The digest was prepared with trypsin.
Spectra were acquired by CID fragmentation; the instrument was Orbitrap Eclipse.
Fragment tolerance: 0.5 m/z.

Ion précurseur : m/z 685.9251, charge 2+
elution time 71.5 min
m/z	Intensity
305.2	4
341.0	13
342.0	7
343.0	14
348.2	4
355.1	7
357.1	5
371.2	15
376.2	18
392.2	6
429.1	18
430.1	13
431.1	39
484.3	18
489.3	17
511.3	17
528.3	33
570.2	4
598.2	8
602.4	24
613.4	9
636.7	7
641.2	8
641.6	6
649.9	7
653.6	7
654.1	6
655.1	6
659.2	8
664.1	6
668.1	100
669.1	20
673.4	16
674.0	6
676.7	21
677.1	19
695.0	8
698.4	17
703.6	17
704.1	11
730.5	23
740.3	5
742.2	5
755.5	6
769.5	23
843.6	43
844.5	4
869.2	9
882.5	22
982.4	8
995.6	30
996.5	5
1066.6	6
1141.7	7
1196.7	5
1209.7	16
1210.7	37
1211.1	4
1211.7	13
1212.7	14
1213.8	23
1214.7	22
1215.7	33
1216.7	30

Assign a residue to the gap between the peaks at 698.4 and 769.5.
Subtraction gives 71.1, which matches the residue mass of alanine (A) (71.0).

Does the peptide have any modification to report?
Yes. On the peptide: a TMTpro tag on the N-terminus.

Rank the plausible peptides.
(tmtpro)-ALLAGIPQQR
Posterior probability: 0.99

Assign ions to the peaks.
a1 (348.2) | b1 (376.2) | y3 (431.1) | b2 (489.3) | y4-NH3 (511.3) | y4 (528.3) | b3 (602.4) | b4 (673.4) | parent-H2O++ (677.1) | y6 (698.4) | b5 (730.5) | y7 (769.5) | b6 (843.6) | b6 13C (844.5) | y8 (882.5) | y9 (995.6) | y9 13C (996.5) | b9 (1196.7)

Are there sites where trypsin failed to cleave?
Zero.